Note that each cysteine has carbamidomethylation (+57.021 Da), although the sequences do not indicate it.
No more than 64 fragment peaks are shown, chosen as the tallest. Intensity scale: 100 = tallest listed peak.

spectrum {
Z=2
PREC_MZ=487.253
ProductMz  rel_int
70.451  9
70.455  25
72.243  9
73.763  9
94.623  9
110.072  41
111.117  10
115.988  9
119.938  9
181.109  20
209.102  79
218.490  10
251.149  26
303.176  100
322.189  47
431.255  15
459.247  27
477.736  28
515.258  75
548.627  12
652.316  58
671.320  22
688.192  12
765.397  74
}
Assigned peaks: 110.07: Imm-H; 181.11: a2; 209.10: b2; 251.15: HL internal; 303.18: y2; 322.19: b3; 459.25: b4; 515.26: y4; 652.32: y5; 671.32: b6; 765.40: y6
Hits:
- AHLHPDQR [0.95]
Mods: none
Calculated mass: 972.4890 Da
Explained intensity: 77%
Protein match: 5-methylphenazine-1-carboxylate 1-monooxygenase (phzS, Q9HWG9)
Taxon: Pseudomonas aeruginosa

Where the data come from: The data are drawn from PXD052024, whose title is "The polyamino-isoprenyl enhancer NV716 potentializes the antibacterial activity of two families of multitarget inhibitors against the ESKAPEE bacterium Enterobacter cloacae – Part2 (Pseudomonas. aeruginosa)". The biological material was derived from Pseudomonas aeruginosa BWHPSA046. Conditions of this sample: strain: PAO1; material: total cell lysate; extract: streptavidin enrichment of desthiobiotin-clicked proteins. Enzyme used for proteolysis: trypsin. Measured on Q Exactive Plus. Peaks come from MaxQuant's processed lists, in which most multiply charged fragments are given as 1+.